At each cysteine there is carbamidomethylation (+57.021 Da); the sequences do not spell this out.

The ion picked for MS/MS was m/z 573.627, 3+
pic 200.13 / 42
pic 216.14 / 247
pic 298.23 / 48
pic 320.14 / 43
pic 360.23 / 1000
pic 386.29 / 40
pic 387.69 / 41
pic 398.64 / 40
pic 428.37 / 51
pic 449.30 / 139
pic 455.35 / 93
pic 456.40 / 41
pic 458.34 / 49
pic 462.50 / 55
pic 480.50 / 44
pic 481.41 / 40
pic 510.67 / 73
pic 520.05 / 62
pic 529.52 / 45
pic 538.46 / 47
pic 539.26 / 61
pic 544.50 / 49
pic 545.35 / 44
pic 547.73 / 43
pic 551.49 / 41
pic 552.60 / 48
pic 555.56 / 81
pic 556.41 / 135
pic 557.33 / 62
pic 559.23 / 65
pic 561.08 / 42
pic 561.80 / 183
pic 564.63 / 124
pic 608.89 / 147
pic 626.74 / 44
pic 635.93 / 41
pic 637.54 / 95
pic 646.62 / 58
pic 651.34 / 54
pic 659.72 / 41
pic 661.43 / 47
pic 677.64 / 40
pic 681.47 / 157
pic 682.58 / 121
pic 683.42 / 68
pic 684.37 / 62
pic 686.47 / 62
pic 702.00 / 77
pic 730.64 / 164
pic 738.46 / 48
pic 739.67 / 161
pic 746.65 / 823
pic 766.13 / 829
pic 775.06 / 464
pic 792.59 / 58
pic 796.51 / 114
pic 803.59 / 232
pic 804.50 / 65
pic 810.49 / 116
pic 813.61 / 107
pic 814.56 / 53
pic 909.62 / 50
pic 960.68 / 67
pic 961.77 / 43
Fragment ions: 449.30 is y3, 681.47 is y5, 810.49 is y6, 739.67 is y13^2, 775.06 is y14^2, 428.37 is b5, 796.51 is b9, 909.62 is b10, 455.35 is b10^2, 635.93 is b13^2, 686.47 is b14^2, 608.89 is y10-H2O^2, 637.54 is y11-H2O^2, 730.64 is y13-H2O^2, 766.13 is y14-H2O^2
Leading candidate: AVAGEGPTLIETMTYR[Label:13C(6)15N(4)]
Chance of being right: 99%
Not ruled out: nothing close
Modifications: a heavy SILAC label on R16
Share of listed intensity explained: 35%
Bond coverage: 8 of 15
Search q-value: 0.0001
Protein: Pyruvate dehydrogenase E1 component subunit alpha (pdhA, P60089)
Location: 254-269
Measured neutral mass: 1717.859 Da

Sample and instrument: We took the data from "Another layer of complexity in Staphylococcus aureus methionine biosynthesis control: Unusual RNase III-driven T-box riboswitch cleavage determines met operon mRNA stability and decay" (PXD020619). Taxonomy: Staphylococcus aureus subsp. aureus str. Newman. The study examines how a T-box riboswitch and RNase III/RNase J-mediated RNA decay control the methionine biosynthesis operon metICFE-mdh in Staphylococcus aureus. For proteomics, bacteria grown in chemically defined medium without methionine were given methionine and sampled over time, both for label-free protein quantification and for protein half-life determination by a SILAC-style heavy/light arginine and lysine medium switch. Proteolytic enzyme: trypsin. Ion dissociation was performed by CID. Fragments were measured at unit resolution, so match them within 0.5 m/z.